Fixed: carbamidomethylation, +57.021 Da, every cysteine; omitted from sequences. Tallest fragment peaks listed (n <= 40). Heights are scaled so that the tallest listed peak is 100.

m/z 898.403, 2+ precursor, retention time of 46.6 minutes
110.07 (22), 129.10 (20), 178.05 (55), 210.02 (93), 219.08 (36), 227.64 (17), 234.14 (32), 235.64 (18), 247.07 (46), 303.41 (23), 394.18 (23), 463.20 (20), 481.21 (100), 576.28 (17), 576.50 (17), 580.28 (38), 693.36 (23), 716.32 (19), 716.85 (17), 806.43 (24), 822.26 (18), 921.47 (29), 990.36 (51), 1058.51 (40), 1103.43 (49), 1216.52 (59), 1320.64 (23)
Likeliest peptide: DMTQFDHDIIVSCSK [confident]
PTMs: only the fixed ones; Chemical formula: C75H118N20O27S2; Bond coverage: 9 of 14; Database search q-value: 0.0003; Observed mass: 1794.791 Da
Labelled peaks: immonium H at 110.07, y1-H2O at 129.10, a2 at 219.08, y2 at 234.14, b2 at 247.07, y3 at 394.18, y4-H2O at 463.20, y4 at 481.21, y5 at 580.28, y6 at 693.36, y12-NH3(2+) at 716.32, y7 at 806.43, y8 at 921.47, b8 at 990.36, b9 at 1103.43, b10 at 1216.52, y11 at 1320.64

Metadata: Enzyme: trypsin. Setup: Q Exactive, HCD.